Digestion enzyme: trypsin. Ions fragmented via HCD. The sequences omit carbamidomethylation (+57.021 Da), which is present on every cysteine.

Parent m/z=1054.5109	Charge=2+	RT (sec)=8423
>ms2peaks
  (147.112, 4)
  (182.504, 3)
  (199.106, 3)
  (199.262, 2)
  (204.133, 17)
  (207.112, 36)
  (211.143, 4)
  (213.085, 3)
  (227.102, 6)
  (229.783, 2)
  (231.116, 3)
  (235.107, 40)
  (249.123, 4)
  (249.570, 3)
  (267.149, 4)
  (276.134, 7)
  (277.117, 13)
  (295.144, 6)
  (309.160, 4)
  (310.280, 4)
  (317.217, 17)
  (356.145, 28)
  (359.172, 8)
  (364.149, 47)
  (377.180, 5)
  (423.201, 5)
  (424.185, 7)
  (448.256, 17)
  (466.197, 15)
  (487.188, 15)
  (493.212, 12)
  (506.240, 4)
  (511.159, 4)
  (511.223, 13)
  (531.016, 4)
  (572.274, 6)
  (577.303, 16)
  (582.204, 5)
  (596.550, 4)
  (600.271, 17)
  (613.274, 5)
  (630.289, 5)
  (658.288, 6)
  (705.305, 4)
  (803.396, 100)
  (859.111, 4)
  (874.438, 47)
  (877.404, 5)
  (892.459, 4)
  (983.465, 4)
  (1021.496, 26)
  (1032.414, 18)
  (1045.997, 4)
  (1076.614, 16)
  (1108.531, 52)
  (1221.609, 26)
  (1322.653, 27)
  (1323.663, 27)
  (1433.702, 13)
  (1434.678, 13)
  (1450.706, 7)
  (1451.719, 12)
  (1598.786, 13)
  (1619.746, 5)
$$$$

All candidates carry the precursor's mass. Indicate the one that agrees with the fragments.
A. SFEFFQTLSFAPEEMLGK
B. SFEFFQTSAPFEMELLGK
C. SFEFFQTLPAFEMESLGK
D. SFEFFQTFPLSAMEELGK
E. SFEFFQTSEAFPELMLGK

A, that is, SFEFFQTLSFAPEEMLGK.

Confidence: confident
Marked peaks:
m/z 147.112: y1
m/z 199.106: int PE-CO
m/z 204.133: y2
m/z 207.112: a2
m/z 227.102: int PE
m/z 235.107: b2
m/z 249.123: int FE-CO
m/z 267.149: int FF-CO
m/z 276.134: int FQ
m/z 277.117: int FE
m/z 295.144: int FF
m/z 317.217: y3
m/z 356.145: int PEE
m/z 359.172: int FQT-H2O
m/z 364.149: b3
m/z 377.180: int FQT
m/z 423.201: int FFQ
m/z 424.185: int FEF
m/z 448.256: y4
m/z 487.188: int PEEM
m/z 493.212: b4-H2O
m/z 511.223: b4
m/z 577.303: y5
m/z 600.271: int PEEML
m/z 630.289: a5
m/z 658.288: b5
m/z 803.396: y7
m/z 874.438: y8
m/z 983.465: b8-NH3
m/z 1021.496: y9
m/z 1045.997: p-NH3^2+
m/z 1108.531: y10
m/z 1221.609: y11
m/z 1322.653: y12
m/z 1323.663: y12 isotope
m/z 1433.702: y13-NH3
m/z 1450.706: y13
m/z 1451.719: y13 isotope